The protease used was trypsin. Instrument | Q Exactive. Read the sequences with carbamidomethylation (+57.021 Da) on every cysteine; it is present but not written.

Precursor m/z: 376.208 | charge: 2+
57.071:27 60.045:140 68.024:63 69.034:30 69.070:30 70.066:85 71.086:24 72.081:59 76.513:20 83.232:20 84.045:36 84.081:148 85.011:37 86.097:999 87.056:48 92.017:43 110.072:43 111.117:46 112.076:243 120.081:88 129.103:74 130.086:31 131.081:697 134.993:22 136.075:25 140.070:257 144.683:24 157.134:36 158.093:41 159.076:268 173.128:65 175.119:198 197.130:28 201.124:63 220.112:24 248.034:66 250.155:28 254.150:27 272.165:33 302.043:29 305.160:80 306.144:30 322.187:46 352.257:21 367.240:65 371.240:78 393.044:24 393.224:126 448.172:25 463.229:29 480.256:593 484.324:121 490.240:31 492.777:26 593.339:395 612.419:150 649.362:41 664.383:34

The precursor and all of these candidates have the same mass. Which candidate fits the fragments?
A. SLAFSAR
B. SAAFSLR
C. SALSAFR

Candidate C, SALSAFR.

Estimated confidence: confident
Fragment annotation: 60.045 a1 | 86.097 immonium L/I | 120.081 immonium F | 131.081 a2 | 158.093 y1-NH3 | 159.076 b2 | 173.128 LS-CO internal | 175.119 y1 | 201.124 LS internal | 254.150 b3-H2O | 305.160 y2-NH3 | 306.144 SAF internal | 322.187 y2 | 393.224 y3 | 463.229 y4-NH3 | 480.256 y4 | 593.339 y5 | 664.383 y6